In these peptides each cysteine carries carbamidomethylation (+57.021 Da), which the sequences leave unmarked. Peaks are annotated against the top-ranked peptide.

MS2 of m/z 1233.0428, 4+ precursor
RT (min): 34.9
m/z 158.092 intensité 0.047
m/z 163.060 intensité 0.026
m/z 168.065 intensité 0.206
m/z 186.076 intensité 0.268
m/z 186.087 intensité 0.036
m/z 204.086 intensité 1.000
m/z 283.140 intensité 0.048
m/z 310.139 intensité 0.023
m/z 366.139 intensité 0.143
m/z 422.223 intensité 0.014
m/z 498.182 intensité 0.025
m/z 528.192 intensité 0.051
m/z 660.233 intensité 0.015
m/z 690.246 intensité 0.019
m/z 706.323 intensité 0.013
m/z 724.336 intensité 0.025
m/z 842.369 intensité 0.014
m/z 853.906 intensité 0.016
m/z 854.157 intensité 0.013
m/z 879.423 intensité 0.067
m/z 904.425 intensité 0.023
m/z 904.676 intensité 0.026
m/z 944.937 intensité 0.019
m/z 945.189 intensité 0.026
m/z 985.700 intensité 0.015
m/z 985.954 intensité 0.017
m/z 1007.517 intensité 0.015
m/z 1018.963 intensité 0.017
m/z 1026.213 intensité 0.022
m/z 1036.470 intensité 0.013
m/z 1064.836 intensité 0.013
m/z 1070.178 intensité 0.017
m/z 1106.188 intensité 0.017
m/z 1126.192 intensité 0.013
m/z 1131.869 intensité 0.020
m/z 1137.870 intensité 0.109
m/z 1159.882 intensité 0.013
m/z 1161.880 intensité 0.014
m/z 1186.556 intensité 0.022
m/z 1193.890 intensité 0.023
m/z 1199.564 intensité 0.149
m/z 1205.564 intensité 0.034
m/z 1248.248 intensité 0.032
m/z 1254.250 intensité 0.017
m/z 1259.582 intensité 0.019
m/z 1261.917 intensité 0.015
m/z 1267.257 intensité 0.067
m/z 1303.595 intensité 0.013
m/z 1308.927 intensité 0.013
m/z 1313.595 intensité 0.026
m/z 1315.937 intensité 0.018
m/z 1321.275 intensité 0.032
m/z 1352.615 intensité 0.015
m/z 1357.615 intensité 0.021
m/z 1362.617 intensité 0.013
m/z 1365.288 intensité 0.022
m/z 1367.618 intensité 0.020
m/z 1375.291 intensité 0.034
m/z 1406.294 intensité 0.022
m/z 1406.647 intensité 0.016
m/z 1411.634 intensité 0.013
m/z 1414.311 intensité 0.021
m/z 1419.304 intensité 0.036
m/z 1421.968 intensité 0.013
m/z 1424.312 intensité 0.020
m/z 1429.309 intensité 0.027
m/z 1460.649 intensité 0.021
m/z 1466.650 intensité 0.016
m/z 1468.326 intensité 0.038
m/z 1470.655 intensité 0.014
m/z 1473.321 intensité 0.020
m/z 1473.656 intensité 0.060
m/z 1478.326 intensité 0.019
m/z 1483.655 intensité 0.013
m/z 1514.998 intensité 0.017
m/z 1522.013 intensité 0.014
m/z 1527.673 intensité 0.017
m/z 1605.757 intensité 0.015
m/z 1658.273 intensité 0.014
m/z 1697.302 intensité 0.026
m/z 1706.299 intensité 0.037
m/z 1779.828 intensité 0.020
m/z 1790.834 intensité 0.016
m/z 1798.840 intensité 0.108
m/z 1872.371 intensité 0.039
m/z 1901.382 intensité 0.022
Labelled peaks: nothing assigned
ID: unidentified

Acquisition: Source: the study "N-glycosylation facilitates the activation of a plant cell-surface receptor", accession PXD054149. This one is from Arabidopsis thaliana. The study investigates how N-glycosylation of the plant receptor kinase MIK2 promotes recognition of SCOOP peptides and co-receptor BAK1 binding. MIK2-HA was immunopurified from transgenic Arabidopsis seedlings and its N-glycosylation sites were mapped by LC-MS/MS; a single run is provided. Recorded for this sample: material: seedlings, MIK2-HA gel band; genotype: 35S::MIK2-HA overexpression; time: 2 weeks; medium: 1/2 MS plates; extract: anti-HA immunoprecipitation, in-gel trypsin digest. The protease here was trypsin. Which instrument and fragmentation? Orbitrap Fusion Lumos and HCD.